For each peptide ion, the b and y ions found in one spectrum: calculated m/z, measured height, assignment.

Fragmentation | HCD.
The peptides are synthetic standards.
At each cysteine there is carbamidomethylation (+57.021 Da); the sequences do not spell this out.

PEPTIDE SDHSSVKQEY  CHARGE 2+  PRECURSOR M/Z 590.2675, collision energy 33
(182.081; 999) [y1] / (340.125; 689) [b3] / (427.157; 330) [b4] / (435.209; 350) [b8^2] / (489.238; 779) [y8^2] / (499.731; 559) [b9^2] / (514.189; 340) [b5] / (567.277; 679) [y4]
(613.258; 549) [b6] / (741.353; 150) [b7] / (753.378; 160) [y6] / (840.410; 699) [y7] / (869.411; 250) [b8]

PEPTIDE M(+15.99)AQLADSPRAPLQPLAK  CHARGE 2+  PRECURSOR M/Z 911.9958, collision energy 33
(147.113; 133) [y1] / (218.150; 366) [y2] / (219.080; 144) [b2] / (331.234; 67) [y3] / (347.138; 422) [b3] / (428.287; 999) [y4] / (460.222; 144) [b4] / (529.258; 33) [b10^2]
(531.260; 67) [b5] / (589.356; 144) [y11^2] / (646.286; 33) [b6] / (682.388; 33) [y13^2] / (698.356; 200) [b13^2] / (766.482; 78) [y7] / (802.960; 78) [y15^2] / (838.478; 89) [y16^2]
(1057.510; 33) [b10] / (1090.673; 155) [y10] / (1177.705; 289) [y11] / (1267.646; 89) [b12] / (1292.732; 166) [y12] / (1363.769; 200) [y13] / (1395.705; 389) [b13] / (1476.853; 111) [y14]

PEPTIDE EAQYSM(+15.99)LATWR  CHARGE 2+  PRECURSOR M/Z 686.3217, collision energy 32
(175.119; 578) [y1] / (201.087; 144) [b2] / (329.146; 397) [b3] / (361.198; 385) [y2] / (397.205; 36) [y6^2] / (440.721; 24) [y7^2] / (462.246; 782) [y3] / (492.209; 36) [b4]
(522.253; 36) [y8^2] / (533.283; 782) [y4] / (579.241; 24) [b5] / (646.367; 698) [y5] / (793.403; 349) [y6] / (880.435; 999) [y7] / (910.398; 24) [b8] / (1043.498; 686) [y8]
(1171.556; 84) [y9]

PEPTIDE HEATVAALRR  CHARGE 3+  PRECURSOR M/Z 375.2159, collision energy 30
(175.119; 290) [y1] / (222.656; 10) [y3^2] / (258.174; 30) [y4^2] / (267.109; 200) [b2] / (293.693; 50) [y5^2] / (331.220; 20) [y2] / (338.146; 30) [b3] / (343.227; 70) [y6^2]
(393.751; 140) [y7^2] / (429.269; 759) [y8^2] / (439.194; 80) [b4] / (444.304; 30) [y3] / (475.264; 30) [b9^2] / (493.791; 999) [y9^2] / (515.341; 60) [y4] / (538.262; 50) [b5]
(586.378; 110) [y5] / (609.299; 30) [b6] / (685.447; 30) [y6] / (786.494; 20) [y7]

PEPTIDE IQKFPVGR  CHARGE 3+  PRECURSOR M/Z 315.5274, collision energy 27
(175.119; 70) [y1] / (214.634; 140) [y4^2] / (232.140; 280) [y2] / (242.150; 60) [b2] / (288.169; 30) [y5^2] / (331.209; 250) [y3] / (352.216; 40) [y6^2] / (370.245; 20) [b3]
(416.245; 10) [y7^2] / (428.262; 999) [y4] / (517.313; 70) [b4] / (575.330; 460) [y5] / (703.425; 20) [y6]

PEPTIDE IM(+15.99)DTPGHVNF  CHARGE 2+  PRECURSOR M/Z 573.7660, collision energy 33
(166.086; 140) [y1] / (261.127; 380) [b2] / (280.129; 150) [y2] / (335.669; 20) [y6^2] / (376.154; 160) [b3] / (379.198; 30) [y3] / (384.671; 230) [b7^2] / (434.205; 40) [b8^2]
(477.201; 120) [b4] / (491.227; 60) [b9^2] / (516.257; 150) [y4] / (517.224; 50) [y9^2] / (573.278; 130) [y5] / (631.276; 50) [b6] / (670.331; 999) [y6] / (768.334; 100) [b7]
(771.378; 250) [y7] / (867.403; 30) [b8] / (886.405; 270) [y8] / (981.446; 10) [b9] / (1033.441; 170) [y9]

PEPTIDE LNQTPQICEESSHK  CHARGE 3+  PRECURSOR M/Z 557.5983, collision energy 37
(147.113; 160) [y1] / (228.134; 290) [b2] / (284.172; 290) [y2] / (356.193; 150) [b3] / (371.204; 120) [y3] / (438.679; 150) [y7^2] / (457.241; 240) [b4] / (458.236; 380) [y4]
(559.251; 20) [y9^2] / (587.278; 300) [y5] / (607.777; 609) [y10^2] / (658.301; 60) [y11^2] / (682.352; 100) [b6] / (716.321; 420) [y6] / (876.352; 999) [y7] / (989.436; 579) [y8]
(1117.494; 100) [y9] / (1214.547; 390) [y10] / (1315.595; 60) [y11]

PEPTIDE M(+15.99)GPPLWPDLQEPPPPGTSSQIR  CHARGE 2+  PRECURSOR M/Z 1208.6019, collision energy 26
(175.119; 30) [y1] / (302.117; 40) [b3] / (399.170; 20) [b4] / (512.254; 250) [b5] / (568.807; 10) [y11^2] / (590.326; 40) [y5] / (698.333; 579) [b6] / (845.448; 70) [y8]
(859.939; 30) [y16^2] / (942.500; 120) [y9] / (952.979; 100) [y17^2] / (1023.497; 40) [b9] / (1039.553; 170) [y10] / (1106.573; 330) [y20^2] / (1135.084; 10) [y21^2] / (1136.606; 999) [y11]
(1151.555; 40) [b10] / (1265.648; 140) [y12] / (1280.598; 250) [b11] / (1377.651; 30) [b12] / (1393.707; 70) [y13] / (1474.703; 10) [b13] / (1506.791; 60) [y14] / (1621.818; 10) [y15]
(1718.871; 559) [y16] / (1904.950; 90) [y17]

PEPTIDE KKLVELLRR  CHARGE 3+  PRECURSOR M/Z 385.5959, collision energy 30
(129.102; 200) [b2^2] / (175.119; 90) [y1] / (257.197; 10) [b2] / (279.198; 70) [y4^2] / (343.719; 20) [y5^2] / (393.253; 110) [y6^2] / (444.304; 10) [y3] / (449.795; 749) [y7^2]
(513.843; 999) [y8^2] / (557.388; 20) [y4] / (686.431; 20) [y5] / (785.499; 20) [y6]